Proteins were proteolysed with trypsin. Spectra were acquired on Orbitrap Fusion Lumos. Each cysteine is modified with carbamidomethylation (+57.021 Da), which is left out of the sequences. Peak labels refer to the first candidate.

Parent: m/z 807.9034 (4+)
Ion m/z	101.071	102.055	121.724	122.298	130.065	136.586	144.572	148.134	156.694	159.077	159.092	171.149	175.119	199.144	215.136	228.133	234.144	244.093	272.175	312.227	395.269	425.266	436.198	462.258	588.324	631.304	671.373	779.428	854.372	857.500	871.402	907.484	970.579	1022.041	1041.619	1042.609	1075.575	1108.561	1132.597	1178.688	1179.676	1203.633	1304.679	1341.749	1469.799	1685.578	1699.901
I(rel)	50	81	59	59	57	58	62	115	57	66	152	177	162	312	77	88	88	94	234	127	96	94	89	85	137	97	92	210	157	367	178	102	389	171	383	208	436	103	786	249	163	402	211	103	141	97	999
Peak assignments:
101.071  imm. Q
102.055  imm. E
159.077  int(AS)
159.092  imm. W
175.119  y1
228.133  int(IN)
244.093  int(NE)
272.175  a2
425.266  y3
588.324  y4
671.373  y11++
854.372  b7-NH3
857.500  y7
871.402  b7
970.579  y8
1041.619  y9
1108.561  y19++
1178.688  y10
1341.749  y11
1469.799  y12
1699.901  y14
Suggested sequence: WINEAQEAASSDNIMVQYHALGVLYHLR
Confidence: 0.90
Chemical formula: C144H218N40O43S
Monoisotopic mass: 3227.5822 Da
Precursor error: +0.7 ppm
Matched intensity: 50%
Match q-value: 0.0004